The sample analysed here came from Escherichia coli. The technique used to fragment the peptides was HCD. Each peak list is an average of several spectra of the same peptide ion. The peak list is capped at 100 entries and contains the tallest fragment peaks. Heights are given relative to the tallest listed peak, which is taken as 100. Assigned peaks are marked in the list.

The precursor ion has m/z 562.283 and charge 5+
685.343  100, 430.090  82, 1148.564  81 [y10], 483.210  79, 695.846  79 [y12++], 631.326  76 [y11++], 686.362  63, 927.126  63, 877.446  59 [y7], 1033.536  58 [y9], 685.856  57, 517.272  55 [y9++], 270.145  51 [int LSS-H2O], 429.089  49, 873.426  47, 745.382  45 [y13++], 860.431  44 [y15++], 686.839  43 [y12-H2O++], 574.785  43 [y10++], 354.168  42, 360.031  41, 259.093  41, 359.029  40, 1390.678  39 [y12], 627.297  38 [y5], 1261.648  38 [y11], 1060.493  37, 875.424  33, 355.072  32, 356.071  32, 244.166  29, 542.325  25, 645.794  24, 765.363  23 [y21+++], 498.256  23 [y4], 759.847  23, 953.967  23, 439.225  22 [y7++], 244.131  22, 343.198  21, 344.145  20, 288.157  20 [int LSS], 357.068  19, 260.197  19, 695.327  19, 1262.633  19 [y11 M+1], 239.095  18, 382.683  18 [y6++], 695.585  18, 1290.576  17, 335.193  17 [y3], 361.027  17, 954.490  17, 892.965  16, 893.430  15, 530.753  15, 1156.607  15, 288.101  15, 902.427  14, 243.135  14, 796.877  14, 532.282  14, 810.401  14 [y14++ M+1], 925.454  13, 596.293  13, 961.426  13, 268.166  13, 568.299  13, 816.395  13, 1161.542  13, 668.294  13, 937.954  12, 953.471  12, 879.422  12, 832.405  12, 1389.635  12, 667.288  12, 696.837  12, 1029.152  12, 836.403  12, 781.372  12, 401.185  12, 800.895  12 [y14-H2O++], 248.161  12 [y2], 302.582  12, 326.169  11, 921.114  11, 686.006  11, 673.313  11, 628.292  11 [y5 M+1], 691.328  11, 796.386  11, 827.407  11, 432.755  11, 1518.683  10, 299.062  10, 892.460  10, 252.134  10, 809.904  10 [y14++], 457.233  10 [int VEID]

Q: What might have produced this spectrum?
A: ILLSSM(ox)PGCAVTEVEIDGVLHEYSTK (prob. 0.95)

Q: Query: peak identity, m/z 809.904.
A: The identity of the m/z 809.904 peak is y14++: the last 14 residues (EVEIDGVLHEYSTK), charge 2+.

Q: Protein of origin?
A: DNA-directed RNA polymerase subunit alpha (rpoA, P0A7Z4), residues 46 to 71.

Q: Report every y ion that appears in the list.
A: y2, y3, y4, y5, y6, y7, y9, y10, y11, y12, y13, y14, y15 and y21.